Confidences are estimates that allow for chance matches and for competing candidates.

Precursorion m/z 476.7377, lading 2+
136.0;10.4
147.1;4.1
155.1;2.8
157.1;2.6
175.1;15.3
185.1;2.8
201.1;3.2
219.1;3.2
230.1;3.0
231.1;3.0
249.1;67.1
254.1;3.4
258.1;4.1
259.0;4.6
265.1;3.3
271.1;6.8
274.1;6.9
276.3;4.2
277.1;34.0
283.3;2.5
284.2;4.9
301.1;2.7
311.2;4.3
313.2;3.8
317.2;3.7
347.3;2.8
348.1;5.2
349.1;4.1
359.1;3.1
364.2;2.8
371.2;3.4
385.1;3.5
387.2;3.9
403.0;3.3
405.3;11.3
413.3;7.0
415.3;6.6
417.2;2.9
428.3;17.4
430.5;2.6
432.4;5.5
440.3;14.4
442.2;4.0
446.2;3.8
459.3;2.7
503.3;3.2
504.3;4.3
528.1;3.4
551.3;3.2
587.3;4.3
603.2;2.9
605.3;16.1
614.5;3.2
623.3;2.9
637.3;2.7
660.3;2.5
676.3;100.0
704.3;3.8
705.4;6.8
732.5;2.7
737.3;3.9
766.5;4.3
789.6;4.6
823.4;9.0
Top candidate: YLAEAEEK
Estimated confidence: confident
Other possibilities: -
Molecular formula: C42H65N9O16
Matched intensity: 50%
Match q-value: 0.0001
Protein's organism: Leishmania donovani
Precursor neutral mass: 951.461 Da
Assigned peaks:
m/z 147.1: y1
m/z 249.1: a2
m/z 276.3: y2
m/z 277.1: b2
m/z 348.1: b3
m/z 387.2: y3-H2O
m/z 405.3: y3
m/z 587.3: y5-H2O
m/z 605.3: y5
m/z 676.3: y6

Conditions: The sample originates from Leishmania donovani. Recorded for this sample: strain: HU3; material: promastigote cells; time: mid-logarithmic growth phase; medium: RPMI with 10% fetal bovine serum and hemin. Proteolytic enzyme: trypsin. The spectra were recorded on LTQ Orbitrap Velos. Fragments were measured at unit resolution, so match them within 0.5 m/z.